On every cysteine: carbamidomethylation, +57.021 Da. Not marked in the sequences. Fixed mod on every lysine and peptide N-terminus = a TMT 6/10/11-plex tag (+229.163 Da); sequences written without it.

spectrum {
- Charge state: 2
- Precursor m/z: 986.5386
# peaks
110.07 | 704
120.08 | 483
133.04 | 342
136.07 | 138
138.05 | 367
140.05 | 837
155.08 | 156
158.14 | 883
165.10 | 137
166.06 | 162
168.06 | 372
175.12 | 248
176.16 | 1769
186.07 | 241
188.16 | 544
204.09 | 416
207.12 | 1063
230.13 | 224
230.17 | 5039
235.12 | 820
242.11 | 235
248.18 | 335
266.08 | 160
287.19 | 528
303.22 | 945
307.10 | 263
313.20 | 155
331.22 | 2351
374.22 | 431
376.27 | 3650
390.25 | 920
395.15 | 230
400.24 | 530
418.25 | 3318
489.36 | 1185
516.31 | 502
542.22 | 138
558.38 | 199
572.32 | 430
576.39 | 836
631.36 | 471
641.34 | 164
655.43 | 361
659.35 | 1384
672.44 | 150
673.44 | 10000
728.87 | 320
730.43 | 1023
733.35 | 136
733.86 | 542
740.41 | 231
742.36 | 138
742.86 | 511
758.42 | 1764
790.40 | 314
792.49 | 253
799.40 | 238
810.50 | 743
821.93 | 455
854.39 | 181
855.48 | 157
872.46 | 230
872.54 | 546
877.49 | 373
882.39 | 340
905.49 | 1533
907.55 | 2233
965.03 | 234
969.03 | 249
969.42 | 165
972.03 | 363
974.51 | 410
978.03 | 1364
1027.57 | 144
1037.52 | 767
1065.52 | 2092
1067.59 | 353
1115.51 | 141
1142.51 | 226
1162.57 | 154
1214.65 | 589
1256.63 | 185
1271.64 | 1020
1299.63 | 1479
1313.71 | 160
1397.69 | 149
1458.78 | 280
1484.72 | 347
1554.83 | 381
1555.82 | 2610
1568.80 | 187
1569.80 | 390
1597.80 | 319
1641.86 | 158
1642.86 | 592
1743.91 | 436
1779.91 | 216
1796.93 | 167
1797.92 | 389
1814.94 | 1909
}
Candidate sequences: {"TSPGSVFCPHPSIK": "99%"}
Mods: only the fixed ones; Monoisotopic mass: 1971.0654 Da; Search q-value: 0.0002; Protein: SUEL-type lectin domain-containing protein (NEMVEDRAFT_v1g124712, A7SND5); Organism: Nematostella vectensis; Stretches of unproven order: P3-G4
Marked peaks: immonium H at 110.07; immonium F at 120.08; immonium C(cam) at 133.04; PG internal at 155.08; PH-28 internal at 207.12; intact tag at 230.17; PH internal at 235.12; SPG internal at 242.11; a1 at 303.22; b1 at 331.22; y1 at 376.27; a2 at 390.25; CPH internal at 395.15; b2-18 at 400.24; b2 at 418.25; y2 at 489.36; FCPH internal at 542.22; y3-18 at 558.38; b4 at 572.32; y3 at 576.39; a5 at 631.36; b5-18 at 641.34; y4-18 at 655.43; b5 at 659.35; y4 at 673.44; a6 at 730.43; b12-18^2+ at 733.35; b6-18 at 740.41; b12^2+ at 742.36; b6 at 758.42; y5-18 at 792.49; y5 at 810.50; a7 at 877.49; b7 at 905.49; y6 at 907.55; a8 at 1037.52; b8 at 1065.52; y7 at 1067.59; b9 at 1162.57; y8 at 1214.65; a10 at 1271.64; b10 at 1299.63; y9 at 1313.71; y12 at 1554.83; y13 at 1641.86

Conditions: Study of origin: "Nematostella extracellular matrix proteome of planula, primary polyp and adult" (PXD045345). The sample originates from Nematostella vectensis. Experimental condition: material: decellularized mesoglea (extracellular matrix). The digest was prepared with trypsin. Analysis was carried out on Q Exactive.